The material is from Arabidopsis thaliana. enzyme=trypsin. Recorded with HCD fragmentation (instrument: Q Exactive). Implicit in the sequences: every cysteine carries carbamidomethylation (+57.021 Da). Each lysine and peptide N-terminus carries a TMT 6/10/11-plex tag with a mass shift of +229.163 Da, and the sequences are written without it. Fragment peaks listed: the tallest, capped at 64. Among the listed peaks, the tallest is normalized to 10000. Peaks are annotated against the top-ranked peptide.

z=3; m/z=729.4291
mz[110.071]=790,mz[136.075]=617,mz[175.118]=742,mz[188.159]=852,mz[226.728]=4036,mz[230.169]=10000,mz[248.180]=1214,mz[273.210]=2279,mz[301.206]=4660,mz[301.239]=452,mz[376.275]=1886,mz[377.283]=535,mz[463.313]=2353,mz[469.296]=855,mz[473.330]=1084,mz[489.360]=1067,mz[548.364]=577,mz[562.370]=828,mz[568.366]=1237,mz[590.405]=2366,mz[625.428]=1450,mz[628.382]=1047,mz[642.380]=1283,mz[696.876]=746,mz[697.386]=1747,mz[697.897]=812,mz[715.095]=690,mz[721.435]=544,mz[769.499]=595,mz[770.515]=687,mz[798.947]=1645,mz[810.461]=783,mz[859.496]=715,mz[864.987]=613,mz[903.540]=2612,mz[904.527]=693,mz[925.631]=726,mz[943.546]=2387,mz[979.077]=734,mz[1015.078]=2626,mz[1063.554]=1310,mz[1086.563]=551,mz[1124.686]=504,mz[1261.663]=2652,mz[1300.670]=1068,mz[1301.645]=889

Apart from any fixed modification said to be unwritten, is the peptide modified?
No.

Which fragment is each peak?
230.169 = cleaved tag, 273.210 = a1, 301.206 = b1, 376.275 = y1, 377.283 = y1 iso1, 463.313 = b5^2, 469.296 = b3, 489.360 = y2, 562.370 = b7^2, 568.366 = b4, 590.405 = y3, 625.428 = PAVK internal, 642.380 = b8^2, 798.947 = b11^2, 859.496 = y11^2, 903.540 = y6, 925.631 = b5, 943.546 = y13^2, 1063.554 = y7, 1261.663 = y9

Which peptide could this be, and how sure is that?
1. APAVKPTCPTDTLK (0.99)